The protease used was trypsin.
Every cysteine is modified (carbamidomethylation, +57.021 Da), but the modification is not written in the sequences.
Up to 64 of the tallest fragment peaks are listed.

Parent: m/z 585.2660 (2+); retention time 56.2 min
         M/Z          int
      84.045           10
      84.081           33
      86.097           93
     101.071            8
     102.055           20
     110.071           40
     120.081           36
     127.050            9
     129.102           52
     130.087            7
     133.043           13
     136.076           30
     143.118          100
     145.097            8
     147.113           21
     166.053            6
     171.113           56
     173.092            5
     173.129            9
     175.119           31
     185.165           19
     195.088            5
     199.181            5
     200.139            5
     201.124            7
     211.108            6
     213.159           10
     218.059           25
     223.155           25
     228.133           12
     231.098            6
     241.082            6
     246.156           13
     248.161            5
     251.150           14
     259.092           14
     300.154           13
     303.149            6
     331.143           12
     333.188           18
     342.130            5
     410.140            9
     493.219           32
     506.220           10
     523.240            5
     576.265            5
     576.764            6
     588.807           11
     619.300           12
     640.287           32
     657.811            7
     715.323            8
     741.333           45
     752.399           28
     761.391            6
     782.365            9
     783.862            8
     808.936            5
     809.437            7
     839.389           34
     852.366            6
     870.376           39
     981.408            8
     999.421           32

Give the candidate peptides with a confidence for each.
CGIGYLSEDR [99%]

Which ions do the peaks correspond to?
| m/z | ion |
|---|---|
| 175.119 | y1 |
| 506.220 | y4 |
| 619.300 | y5 |
| 782.365 | y6 |
| 839.389 | y7 |
| 218.059 | b2 |
| 331.143 | b3 |
| 133.043 | a1 |
| 303.149 | a3 |
| 576.265 | precursor-H2O 2+ |
| 228.133 | int. GIG |
| 84.045 | imm(E-H2O) |
| 86.097 | imm(L/I) |
| 102.055 | imm(E) |
| 136.076 | imm(Y) |
| 576.764 | precursor-H2O 2+ isotope |

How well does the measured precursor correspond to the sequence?
m/z calculated: 585.2664. Resulting error: -0.7 ppm.

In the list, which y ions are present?
y1, y4, y5, y6 and y7.

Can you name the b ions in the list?
b2 and b3.

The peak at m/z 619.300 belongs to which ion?
What appears at m/z 619.300 is y5, namely the last 5 residues (LSEDR), charge 1+.